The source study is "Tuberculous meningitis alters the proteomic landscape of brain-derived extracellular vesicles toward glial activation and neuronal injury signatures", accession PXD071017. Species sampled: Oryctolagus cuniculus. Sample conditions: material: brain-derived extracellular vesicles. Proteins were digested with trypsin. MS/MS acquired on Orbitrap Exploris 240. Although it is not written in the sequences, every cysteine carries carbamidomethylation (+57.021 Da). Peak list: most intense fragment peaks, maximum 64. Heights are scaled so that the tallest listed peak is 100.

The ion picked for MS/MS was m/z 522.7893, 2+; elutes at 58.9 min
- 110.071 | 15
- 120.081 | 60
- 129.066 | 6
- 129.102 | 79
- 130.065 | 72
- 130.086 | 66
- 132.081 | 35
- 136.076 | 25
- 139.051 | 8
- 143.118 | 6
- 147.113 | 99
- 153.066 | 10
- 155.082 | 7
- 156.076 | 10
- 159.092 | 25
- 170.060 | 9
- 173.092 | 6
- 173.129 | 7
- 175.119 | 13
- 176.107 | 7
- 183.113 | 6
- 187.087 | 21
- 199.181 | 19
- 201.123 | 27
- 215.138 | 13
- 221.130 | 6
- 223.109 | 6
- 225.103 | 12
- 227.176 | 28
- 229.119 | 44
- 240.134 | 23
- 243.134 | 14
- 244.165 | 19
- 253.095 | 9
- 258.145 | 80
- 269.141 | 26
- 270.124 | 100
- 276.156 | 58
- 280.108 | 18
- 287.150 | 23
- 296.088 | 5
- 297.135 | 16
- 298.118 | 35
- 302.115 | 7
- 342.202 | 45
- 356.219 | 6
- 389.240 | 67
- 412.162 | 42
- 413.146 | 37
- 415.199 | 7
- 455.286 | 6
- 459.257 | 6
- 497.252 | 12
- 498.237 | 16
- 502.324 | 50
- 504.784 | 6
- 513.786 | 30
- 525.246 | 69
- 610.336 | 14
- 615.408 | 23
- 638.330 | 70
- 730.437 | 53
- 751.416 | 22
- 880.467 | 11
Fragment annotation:
- y1, 147.11
- y2, 276.16
- y3, 389.24
- y4, 502.32
- y5, 615.41
- y6, 730.44
- y1-H2O, 129.10
- y1-NH3, 130.09
- y2-H2O, 258.15
- b2-H2O, 297.14
- b2-NH3, 298.12
- b3-H2O, 412.16
- b3-NH3, 413.15
- b4-H2O, 525.25
- b5-H2O, 638.33
- b6-H2O, 751.42
- a2, 287.15
- precursor-H2O(2+), 513.79
- int LL-CO, 199.18
- int DL-CO, 201.12
- int LE-CO, 215.14
- int LL, 227.18
- int DL, 229.12
- int LE, 243.13
- int WD, 302.12
- int DLL, 342.20
- int LLE, 356.22
- int WDL, 415.20
- int DLLL, 455.29
- immonium W, 159.09
Peptide call: QWDLLLEK 99%
Precursor error: -1.1 ppm
Intensity explained: 65%
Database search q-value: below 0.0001
Protein match: Spectrin alpha chain, non-erythrocytic 1 (SPTAN1, G1T346)
Position in protein: 173-180
Protein's organism: Oryctolagus cuniculus